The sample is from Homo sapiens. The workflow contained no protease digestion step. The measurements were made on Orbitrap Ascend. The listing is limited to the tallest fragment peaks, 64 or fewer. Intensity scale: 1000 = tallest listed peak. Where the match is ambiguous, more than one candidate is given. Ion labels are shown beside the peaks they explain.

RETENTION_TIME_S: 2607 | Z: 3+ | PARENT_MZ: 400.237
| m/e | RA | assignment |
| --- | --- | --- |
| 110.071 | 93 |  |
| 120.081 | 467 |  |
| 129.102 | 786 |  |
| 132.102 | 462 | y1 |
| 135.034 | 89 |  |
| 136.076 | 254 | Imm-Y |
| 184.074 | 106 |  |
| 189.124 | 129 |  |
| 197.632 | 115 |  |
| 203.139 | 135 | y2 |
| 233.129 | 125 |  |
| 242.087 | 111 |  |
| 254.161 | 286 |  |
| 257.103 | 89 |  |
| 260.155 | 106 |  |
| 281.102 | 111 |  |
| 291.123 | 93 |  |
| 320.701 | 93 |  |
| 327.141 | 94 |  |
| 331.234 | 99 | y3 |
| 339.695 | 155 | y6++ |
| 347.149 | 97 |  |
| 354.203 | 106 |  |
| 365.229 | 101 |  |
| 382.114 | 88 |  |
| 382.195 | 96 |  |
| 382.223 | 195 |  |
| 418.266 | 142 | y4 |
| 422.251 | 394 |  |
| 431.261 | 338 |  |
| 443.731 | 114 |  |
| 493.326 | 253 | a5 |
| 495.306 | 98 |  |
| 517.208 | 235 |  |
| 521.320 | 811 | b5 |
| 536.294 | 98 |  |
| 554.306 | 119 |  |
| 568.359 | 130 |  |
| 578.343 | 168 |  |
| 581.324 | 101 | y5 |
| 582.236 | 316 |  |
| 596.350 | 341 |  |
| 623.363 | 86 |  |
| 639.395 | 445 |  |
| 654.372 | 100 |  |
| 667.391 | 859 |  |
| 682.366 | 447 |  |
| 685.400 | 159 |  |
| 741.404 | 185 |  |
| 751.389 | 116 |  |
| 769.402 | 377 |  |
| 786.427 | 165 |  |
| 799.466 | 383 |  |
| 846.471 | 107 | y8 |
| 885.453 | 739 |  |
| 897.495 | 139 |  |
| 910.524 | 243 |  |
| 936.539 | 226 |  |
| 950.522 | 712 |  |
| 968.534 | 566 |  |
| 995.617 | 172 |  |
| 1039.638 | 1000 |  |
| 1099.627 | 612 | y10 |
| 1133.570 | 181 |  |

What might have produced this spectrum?
VPRPAPYSKAL - 99%

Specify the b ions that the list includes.
b5.